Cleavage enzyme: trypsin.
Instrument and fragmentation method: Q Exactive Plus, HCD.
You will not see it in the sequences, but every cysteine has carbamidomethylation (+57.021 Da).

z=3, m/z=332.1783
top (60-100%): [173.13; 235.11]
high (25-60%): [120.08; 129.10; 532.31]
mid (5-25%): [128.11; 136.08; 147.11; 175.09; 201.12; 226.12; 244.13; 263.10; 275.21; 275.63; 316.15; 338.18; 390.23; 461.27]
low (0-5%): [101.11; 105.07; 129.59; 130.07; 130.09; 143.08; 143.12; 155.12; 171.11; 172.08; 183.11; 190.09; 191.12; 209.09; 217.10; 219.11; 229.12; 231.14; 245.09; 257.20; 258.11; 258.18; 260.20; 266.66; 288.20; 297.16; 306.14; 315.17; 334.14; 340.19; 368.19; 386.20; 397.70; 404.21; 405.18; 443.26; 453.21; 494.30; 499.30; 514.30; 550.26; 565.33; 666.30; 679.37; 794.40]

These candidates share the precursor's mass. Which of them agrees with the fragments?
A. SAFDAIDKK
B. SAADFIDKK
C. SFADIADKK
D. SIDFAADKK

Candidate D: SIDFAADKK. Matches (b and y ions) = 4 for A, 3 for B, 7 for C and 13 for D.

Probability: 99%
Assigned peaks: 101.11 immonium K | 120.08 immonium F | 129.10 y1-H2O | 129.59 y2-NH3(2+) | 130.09 y1-NH3 | 143.08 internal AA | 147.11 y1 | 173.13 a2 | 183.11 b2-H2O | 191.12 internal FA-CO | 201.12 b2 | 219.11 internal FA | 229.12 internal ID | 231.14 y4(2+) | 235.11 internal DF-CO | 244.13 internal DK | 257.20 y2-H2O | 258.11 internal AAD | 258.18 y2-NH3 | 263.10 internal DF | 266.66 y5(2+) | 275.21 y2 | 315.17 internal ADK | 316.15 b3 | 334.14 internal DFA | 340.19 y6(2+) | 386.20 internal AADK | 390.23 y3 | 397.70 y7(2+) | 405.18 internal DFAA | 443.26 y4-H2O | 461.27 y4 | 514.30 y5-H2O | 532.31 y5 | 679.37 y6 | 794.40 y7